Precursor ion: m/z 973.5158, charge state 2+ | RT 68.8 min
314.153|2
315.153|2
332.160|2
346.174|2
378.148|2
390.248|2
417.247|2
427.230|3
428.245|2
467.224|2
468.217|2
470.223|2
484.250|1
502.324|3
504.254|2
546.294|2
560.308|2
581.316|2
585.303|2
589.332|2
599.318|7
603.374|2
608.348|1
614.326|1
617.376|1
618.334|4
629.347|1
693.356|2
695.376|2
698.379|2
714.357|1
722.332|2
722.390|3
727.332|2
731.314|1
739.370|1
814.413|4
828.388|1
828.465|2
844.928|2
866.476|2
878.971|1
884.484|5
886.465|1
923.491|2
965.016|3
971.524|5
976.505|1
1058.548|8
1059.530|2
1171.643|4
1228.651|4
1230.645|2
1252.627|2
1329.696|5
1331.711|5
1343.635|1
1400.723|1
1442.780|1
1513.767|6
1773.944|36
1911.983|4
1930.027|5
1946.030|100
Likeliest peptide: TAPFSITGLSSGSHTIEIK
How sure: confident
Precursor error: +0.7 ppm
Matched intensity: 67%
Cleavages seen: 10 of 18
Taxon: Flavobacterium johnsoniae
Neutral mass: 1945.017 Da
Fragment ions: y4 = 502.324; y5 = 603.374; y8 = 884.484; y9 = 971.524; y10 = 1058.548; y11 = 1171.643; y12 = 1228.651; y13 = 1329.696; y14 = 1442.780; y17 = 1773.944; b5 = 504.254; b14 = 1343.635; y8-H2O = 866.476; y17-NH3 2+ = 878.971; b6-H2O = 599.318; precursor-NH3 2+ = 965.016; precursor = 1946.030; internal-PFS = 332.160; internal-PFSIT = 546.294

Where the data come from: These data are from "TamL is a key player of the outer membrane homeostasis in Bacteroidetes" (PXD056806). Sample: Flavobacterium johnsoniae. Experimental condition: medium: CYE medium. Peptides were generated by digestion with trypsin. Acquisition was done on timsTOF Pro.